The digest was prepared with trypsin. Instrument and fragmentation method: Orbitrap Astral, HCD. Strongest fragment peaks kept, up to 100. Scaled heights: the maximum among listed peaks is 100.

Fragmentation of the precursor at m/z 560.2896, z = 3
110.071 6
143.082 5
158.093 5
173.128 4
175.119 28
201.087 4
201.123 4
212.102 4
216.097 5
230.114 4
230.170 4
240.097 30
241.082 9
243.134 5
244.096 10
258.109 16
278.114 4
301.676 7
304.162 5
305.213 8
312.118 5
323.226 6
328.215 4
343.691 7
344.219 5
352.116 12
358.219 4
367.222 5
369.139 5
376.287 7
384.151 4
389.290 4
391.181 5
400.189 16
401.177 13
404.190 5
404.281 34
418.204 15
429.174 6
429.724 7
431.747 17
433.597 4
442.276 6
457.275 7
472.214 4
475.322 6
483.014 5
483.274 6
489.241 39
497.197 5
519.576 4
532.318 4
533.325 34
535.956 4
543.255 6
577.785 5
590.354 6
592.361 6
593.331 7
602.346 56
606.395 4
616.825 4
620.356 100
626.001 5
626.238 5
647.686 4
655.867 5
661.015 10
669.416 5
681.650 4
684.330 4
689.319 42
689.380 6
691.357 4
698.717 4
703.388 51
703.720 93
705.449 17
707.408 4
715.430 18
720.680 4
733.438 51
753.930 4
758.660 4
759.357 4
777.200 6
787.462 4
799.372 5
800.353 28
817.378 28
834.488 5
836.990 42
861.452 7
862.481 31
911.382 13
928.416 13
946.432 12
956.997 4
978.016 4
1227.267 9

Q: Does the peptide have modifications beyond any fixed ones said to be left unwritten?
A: Yes. Modification(s): a TMTpro tag on the N-terminus.

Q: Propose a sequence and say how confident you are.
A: (tmtpro)-VESLEQEAANER - 99%

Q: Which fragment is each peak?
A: int. AA = 143.082, y1-NH3 = 158.093, int. SL-CO = 173.128, y1 = 175.119, int. EA = 201.087, int. SL = 201.123, int. EQ-CO = 230.114, int. EQ-H2O = 240.097, int. LE = 243.134, int. EQ = 258.109, y2 = 304.162, whole tag = 305.213, a1 = 376.287, y3-H2O = 400.189, y3-NH3 = 401.177, b1 = 404.281, y3 = 418.204, y4-NH3 = 472.214, y4 = 489.241, b2 = 533.325, y5-NH3 = 543.255, a3 = 592.361, b3-H2O = 602.346, b3 = 620.356, y6 = 689.319, a4 = 705.449, b4-H2O = 715.430, b4 = 733.438, y7-H2O = 799.372, y7-NH3 = 800.353, y7 = 817.378, a5 = 834.488, b5 = 862.481, y8-H2O = 928.416, y8 = 946.432

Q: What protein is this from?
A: Amyloid-beta precursor protein (APP, P05067), residues 439 to 450.

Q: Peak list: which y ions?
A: y1, y2, y3, y4, y6, y7 and y8.

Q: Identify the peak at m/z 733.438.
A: m/z 733.438: b4, the first 4 residues (VESL), charge 1+.

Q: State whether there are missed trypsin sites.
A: Zero.